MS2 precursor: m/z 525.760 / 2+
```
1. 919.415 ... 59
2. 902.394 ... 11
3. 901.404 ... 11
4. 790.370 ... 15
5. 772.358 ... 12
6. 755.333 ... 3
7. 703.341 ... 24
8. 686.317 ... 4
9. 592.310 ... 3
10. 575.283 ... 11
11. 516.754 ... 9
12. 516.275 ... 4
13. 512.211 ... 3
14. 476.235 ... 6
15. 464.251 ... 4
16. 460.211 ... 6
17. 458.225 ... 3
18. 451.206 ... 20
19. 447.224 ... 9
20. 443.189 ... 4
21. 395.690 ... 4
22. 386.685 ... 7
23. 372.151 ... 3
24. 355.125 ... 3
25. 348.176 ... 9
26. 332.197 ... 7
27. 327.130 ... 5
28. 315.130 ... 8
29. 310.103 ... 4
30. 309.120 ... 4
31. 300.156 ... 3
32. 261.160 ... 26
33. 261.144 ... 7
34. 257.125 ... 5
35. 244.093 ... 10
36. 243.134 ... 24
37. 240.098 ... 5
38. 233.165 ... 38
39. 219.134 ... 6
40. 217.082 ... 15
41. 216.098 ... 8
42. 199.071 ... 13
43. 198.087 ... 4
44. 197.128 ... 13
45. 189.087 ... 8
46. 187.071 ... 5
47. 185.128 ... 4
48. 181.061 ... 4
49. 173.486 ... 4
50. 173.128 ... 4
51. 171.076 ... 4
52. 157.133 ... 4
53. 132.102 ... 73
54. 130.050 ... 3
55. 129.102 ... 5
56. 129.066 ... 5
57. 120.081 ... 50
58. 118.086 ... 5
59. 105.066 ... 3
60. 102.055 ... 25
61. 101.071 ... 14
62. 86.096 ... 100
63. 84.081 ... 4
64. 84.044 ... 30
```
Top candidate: FLADQQSEI 99%
Modified residues: none | Chemical formula: C46H71N11O17 | Explained intensity: 83% | Bond coverage: 7 of 8 | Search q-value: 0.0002 | Protein match: Nucleoprotein TPR (TPR, P12270) | Species: Homo sapiens
Annotation:
Imm-E-18: 84.044
Imm-L/I: 86.096
Imm-Q: 101.071
Imm-E: 102.055
Imm-F: 120.081
y1: 132.102
int(LA-28): 157.133
int(LA): 185.128
int(AD): 187.071
int(SE-28): 189.087
int(QS-18): 198.087
int(SE-18): 199.071
int(QS): 216.098
int(SE): 217.082
a2: 233.165
y2-18: 243.134
int(DQ): 244.093
int(QQ): 257.125
y2: 261.144
b2: 261.160
int(LAD): 300.156
int(ADQ): 315.130
b3: 332.197
y3: 348.176
int(DQQ): 372.151
int(ADQQ): 443.189
b4: 447.224
y4-18: 458.225
y4: 476.235
precursor-18(2+): 516.754
b5: 575.283
b6-17: 686.317
b6: 703.341
b7-18: 772.358
b7: 790.370
b8-18: 901.404
b8-17: 902.394
b8: 919.415

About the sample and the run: Organism: Homo sapiens. Experimental condition: run type: fraction series; strain: SK-N-MC expressing HLA-A*02:01; material: cells; health: Ewing sarcoma; treatment: interferon gamma; dose: 100 IU/mL; time: 24 h; extract: HLA class I peptides (bb7.2 immunoprecipitation); fraction: 6. The samples were not digested with a protease. Data were collected with HCD fragmentation on Orbitrap Fusion.